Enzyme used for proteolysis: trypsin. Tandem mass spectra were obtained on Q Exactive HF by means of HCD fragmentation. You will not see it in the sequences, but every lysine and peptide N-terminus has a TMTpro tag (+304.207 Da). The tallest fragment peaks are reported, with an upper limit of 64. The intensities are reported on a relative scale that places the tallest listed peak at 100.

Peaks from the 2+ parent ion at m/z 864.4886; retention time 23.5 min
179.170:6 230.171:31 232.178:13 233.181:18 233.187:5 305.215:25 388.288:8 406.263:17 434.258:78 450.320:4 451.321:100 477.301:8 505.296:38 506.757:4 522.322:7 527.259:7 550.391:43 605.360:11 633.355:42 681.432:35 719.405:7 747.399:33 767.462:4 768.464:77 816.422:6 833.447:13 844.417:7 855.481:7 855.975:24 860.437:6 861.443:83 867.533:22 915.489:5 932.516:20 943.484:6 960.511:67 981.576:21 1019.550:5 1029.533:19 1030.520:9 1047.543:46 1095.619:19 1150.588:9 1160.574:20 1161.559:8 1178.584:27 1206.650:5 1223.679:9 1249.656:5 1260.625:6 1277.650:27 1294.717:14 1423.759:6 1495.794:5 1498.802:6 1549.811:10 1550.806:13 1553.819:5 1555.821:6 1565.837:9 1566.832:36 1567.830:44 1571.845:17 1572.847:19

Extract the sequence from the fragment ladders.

The precursor ion (m/z 864.4886, charge 2+) has a neutral mass of 1726.963 Da.

y series, reading in from the C-terminus, initial value water plus a proton (19.018):
y1 451.321: +432.303 = K(+304.21)
y2 550.391: +99.070 = V
y3 681.432: +131.041 = M
y4 768.464: +87.032 = S
y5 867.533: +99.069 = V
y6 981.576: +114.043 = N
y7 1095.619: +114.043 = N
y8 1223.679: +128.060 = Q
y9 1294.717: +71.038 = A
From the final y ion to the whole peptide (MH+): 433.25 = E with the terminal +304.21

b-ion ladder, read starting at the N-terminus, from a single proton (1.007):
b1 434.258: +433.251 = E with the terminal +304.21
b2 505.296: +71.038 = A
b3 633.355: +128.059 = Q
b4 747.399: +114.044 = N
b5 861.443: +114.044 = N
b6 960.511: +99.068 = V
b7 1047.543: +87.032 = S
b8 1178.584: +131.041 = M
b9 1277.650: +99.066 = V
Last b ion to whole peptide (MH+, less water): 432.31 = K(+304.21)

Sequence matched: EAQNNVSMVK (theoretical mass 1726.953 Da).

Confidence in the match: confident
Interpreted peaks:
ion	m/z
y1	451.321
y2	550.391
y3	681.432
y4	768.464
y5	867.533
y6	981.576
y7	1095.619
y8	1223.679
y9	1294.717
b1	434.258
b2	505.296
b3	633.355
b4	747.399
b5	861.443
b6	960.511
b7	1047.543
b8	1178.584
b9	1277.650
y8-NH3	1206.650
b5-NH3	844.417
b6-NH3	943.484
b7-H2O	1029.533
b7-NH3	1030.520
b8-H2O	1160.574
b8-NH3	1161.559
b9-NH3	1260.625
a1	406.263
a2	477.301
a3	605.360
a4	719.405
a5	833.447
a6	932.516
a7	1019.550
a8	1150.588
a9	1249.656
precursor-H2O^2+	855.481
precursor-NH3^2+	855.975
intact tag	305.215